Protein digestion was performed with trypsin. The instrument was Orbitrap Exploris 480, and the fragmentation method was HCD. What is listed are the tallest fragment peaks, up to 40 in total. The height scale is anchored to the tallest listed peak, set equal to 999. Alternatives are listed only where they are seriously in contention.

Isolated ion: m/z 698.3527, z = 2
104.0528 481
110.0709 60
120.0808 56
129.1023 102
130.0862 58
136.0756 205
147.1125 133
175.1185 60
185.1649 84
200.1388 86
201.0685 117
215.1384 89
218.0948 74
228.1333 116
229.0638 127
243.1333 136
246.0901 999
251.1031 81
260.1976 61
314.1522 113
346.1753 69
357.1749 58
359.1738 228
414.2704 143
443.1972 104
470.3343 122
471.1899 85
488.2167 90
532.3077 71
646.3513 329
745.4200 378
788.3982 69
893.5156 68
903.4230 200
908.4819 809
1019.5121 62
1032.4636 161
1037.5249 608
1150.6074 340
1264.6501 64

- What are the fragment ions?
  y1+ (147.1125), y2+ (260.1976), y5+ (532.3077), y6+ (646.3513), y7+ (745.4200), y8+ (908.4819), y9+ (1037.5249), y10+ (1150.6074), y11+ (1264.6501), b2+ (246.0901), b3+ (359.1738), b4+ (488.2167), y1-H2O+ (129.1023), y1-NH3+ (130.0862), y9-H2O+ (1019.5121), b2-NH3+ (229.0638), b4-NH3+ (471.1899), a2+ (218.0948), int. NL-CO (200.1388), int. LE-CO (215.1384), int. NL (228.1333), int. LE (243.1333), int. NLE (357.1749), immonium M (104.0528), immonium Y (136.0756)

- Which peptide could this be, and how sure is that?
  MNLEYVNNSALK
How sure: very strong, 99%
Other candidates: none found

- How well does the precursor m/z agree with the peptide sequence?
  The m/z calculates to 698.3505, so the error is +3.2 ppm.

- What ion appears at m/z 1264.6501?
  It is y11+ at m/z 1264.6501: the last 11 residues (NLEYVNNSALK), charge 1+.

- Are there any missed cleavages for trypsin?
  There are none.